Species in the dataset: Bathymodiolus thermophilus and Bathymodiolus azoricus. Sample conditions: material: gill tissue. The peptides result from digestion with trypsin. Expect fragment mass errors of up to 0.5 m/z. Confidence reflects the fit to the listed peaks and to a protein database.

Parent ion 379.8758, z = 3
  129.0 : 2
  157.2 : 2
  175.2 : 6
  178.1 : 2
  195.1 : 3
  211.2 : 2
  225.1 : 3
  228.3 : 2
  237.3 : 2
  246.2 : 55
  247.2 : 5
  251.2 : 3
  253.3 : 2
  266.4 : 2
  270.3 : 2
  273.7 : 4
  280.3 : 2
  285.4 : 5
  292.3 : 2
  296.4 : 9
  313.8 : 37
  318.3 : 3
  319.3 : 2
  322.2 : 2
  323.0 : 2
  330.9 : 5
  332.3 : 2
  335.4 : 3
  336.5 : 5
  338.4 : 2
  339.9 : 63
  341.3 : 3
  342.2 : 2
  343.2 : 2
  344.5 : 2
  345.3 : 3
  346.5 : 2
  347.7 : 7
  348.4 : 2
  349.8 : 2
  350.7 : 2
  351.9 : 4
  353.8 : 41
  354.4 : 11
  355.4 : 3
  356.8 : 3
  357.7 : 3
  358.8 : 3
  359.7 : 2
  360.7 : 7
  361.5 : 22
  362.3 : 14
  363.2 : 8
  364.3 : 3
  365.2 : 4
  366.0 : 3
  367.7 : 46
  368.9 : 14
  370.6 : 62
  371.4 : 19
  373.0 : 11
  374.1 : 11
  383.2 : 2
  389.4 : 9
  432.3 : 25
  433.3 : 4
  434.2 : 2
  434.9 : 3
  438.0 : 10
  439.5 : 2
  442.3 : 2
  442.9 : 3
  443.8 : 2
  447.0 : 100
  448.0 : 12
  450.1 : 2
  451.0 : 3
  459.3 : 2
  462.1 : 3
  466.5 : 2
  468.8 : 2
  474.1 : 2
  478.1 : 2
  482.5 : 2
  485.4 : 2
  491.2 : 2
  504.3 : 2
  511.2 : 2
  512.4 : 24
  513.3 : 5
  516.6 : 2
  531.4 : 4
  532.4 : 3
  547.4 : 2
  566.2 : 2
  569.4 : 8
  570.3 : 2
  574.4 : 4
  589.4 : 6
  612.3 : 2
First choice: LRLEGHADAR (confidence 0.99)
Modifications: none; Elemental formula: C47H80N18O15; Calculated monoisotopic mass: 1136.6051 Da; Explained intensity: 39%; Bond coverage: 5 of 9; Precursor neutral mass: 1136.606 Da
Assigned peaks: b8²⁺ 447.0; y2 246.2; b6²⁺ 353.8; y6²⁺ 313.8; y4 432.3; b4 512.4; b8-H2O²⁺ 438.0; b7²⁺ 389.4; y5 or b5 569.4; y1 175.2; b4 13C 513.3; y4 13C 433.3